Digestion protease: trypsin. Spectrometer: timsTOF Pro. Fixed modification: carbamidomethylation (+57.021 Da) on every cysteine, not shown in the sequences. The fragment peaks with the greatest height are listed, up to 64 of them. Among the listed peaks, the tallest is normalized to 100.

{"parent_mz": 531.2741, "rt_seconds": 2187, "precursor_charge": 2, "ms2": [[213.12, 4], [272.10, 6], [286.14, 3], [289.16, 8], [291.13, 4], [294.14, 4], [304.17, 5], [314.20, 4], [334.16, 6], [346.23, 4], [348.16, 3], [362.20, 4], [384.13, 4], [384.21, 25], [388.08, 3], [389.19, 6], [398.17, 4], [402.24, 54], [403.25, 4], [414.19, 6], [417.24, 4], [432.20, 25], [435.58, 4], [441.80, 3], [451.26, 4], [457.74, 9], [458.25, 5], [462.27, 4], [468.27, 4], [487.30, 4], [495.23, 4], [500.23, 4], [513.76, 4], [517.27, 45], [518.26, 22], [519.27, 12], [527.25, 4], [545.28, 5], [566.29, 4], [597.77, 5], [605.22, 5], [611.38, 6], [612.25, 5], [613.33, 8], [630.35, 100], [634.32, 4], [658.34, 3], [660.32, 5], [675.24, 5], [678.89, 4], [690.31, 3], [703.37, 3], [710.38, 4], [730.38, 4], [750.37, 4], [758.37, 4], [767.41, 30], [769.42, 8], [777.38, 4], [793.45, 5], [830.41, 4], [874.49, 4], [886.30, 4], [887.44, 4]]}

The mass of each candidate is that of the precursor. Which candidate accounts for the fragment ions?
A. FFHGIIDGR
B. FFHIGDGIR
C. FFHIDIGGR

The answer is C. Tally of matched b and y ions: 7 for A, 8 for B and 12 for C.

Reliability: 0.99
Marked peaks:
289.16,y3
384.21,y7++
402.24,y4
414.19,b3-H2O
432.20,b3
457.74,y8++
500.23,y5-NH3
517.27,y5
545.28,b4
613.33,y6-NH3
630.35,y6
660.32,b5
750.37,y7-NH3
767.41,y7
830.41,b7
887.44,b8